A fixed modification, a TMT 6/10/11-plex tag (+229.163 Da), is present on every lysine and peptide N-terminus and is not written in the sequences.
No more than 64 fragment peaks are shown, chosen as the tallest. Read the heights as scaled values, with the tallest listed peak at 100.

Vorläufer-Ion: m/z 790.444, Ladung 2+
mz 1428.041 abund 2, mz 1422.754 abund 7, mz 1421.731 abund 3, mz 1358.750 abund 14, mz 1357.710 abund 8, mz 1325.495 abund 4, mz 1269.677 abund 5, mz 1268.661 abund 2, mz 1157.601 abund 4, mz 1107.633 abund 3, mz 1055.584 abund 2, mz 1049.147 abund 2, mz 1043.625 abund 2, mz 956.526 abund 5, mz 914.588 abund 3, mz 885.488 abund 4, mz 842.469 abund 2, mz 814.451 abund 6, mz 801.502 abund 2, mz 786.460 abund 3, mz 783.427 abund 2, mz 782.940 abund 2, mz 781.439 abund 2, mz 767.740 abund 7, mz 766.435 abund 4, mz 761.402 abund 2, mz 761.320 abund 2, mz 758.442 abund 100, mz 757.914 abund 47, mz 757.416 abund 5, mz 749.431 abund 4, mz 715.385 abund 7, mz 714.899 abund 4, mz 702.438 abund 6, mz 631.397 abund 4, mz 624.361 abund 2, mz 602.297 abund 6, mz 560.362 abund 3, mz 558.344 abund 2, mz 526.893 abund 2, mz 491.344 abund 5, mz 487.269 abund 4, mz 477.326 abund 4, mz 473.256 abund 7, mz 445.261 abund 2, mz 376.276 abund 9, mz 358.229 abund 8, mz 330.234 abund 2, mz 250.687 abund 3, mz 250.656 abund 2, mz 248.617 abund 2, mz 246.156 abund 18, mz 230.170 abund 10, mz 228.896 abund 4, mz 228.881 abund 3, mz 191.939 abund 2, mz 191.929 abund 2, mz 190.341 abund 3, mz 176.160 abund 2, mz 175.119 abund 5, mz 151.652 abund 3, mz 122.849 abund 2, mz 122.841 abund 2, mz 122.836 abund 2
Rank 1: QDELVAAM[Oxidation]TK (confidence 99%)
Mods: oxidation on M8 | Share of listed intensity explained: 51% | Order not fixed by the main ion series: none
Assignments:
mz 1428.041 abund 2 (unknown), mz 1422.754 abund 7 (unknown), mz 1421.731 abund 3 (unknown), mz 1358.750 abund 14 (unknown), mz 1357.710 abund 8 (unknown), mz 1325.495 abund 4 (unknown), mz 1269.677 abund 5 (unknown), mz 1268.661 abund 2 (unknown), mz 1157.601 abund 4 (unknown), mz 1107.633 abund 3 (y8), mz 1055.584 abund 2 (unknown), mz 1049.147 abund 2 (unknown), mz 1043.625 abund 2 (y8-CH4SO), mz 956.526 abund 5 (b7), mz 914.588 abund 3 (y7-CH4SO), mz 885.488 abund 4 (b6), mz 842.469 abund 2 (unknown), mz 814.451 abund 6 (b5), mz 801.502 abund 2 (y6-CH4SO), mz 786.460 abund 3 (a5), mz 783.427 abund 2 (unknown), mz 782.940 abund 2 (unknown), mz 781.439 abund 2 (parent-H2O(2+)), mz 767.740 abund 7 (unknown), mz 766.435 abund 4 (y5), mz 761.402 abund 2 (unknown), mz 761.320 abund 2 (unknown), mz 758.442 abund 100 (parent-CH4SO(2+)), mz 757.914 abund 47 (unknown), mz 757.416 abund 5 (unknown), mz 749.431 abund 4 (unknown), mz 715.385 abund 7 (b4), mz 714.899 abund 4 (unknown), mz 702.438 abund 6 (y5-CH4SO), mz 631.397 abund 4 (y4-CH4SO), mz 624.361 abund 2 (y3), mz 602.297 abund 6 (b3), mz 560.362 abund 3 (y3-CH4SO), mz 558.344 abund 2 (unknown), mz 526.893 abund 2 (unknown), mz 491.344 abund 5 (unknown), mz 487.269 abund 4 (unknown), mz 477.326 abund 4 (y2), mz 473.256 abund 7 (b2), mz 445.261 abund 2 (a2), mz 376.276 abund 9 (y1), mz 358.229 abund 8 (b1), mz 330.234 abund 2 (a1), mz 250.687 abund 3 (unknown), mz 250.656 abund 2 (unknown), mz 248.617 abund 2 (unknown), mz 246.156 abund 18 (unknown), mz 230.170 abund 10 (cleaved tag), mz 228.896 abund 4 (unknown), mz 228.881 abund 3 (unknown), mz 191.939 abund 2 (unknown), mz 191.929 abund 2 (unknown), mz 190.341 abund 3 (unknown), mz 176.160 abund 2 (unknown), mz 175.119 abund 5 (unknown), mz 151.652 abund 3 (unknown), mz 122.849 abund 2 (unknown), mz 122.841 abund 2 (unknown), mz 122.836 abund 2 (unknown)

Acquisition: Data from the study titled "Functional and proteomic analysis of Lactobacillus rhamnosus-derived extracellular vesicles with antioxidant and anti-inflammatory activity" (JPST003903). Sample from Lacticaseibacillus rhamnosus. Experimental condition: strain: BS-Pro-8 (KCTC 15876BP); material: bacterial vesicles (extracellular vesicles and cell-derived vesicles, pooled); method: TMT 6-plex, nano-LC C18, Orbitrap Exploris 480; tmt channels: extracellular vesicles and cell-derived vesicles. Protein digestion was performed with trypsin. How were the ions fragmented? By HCD.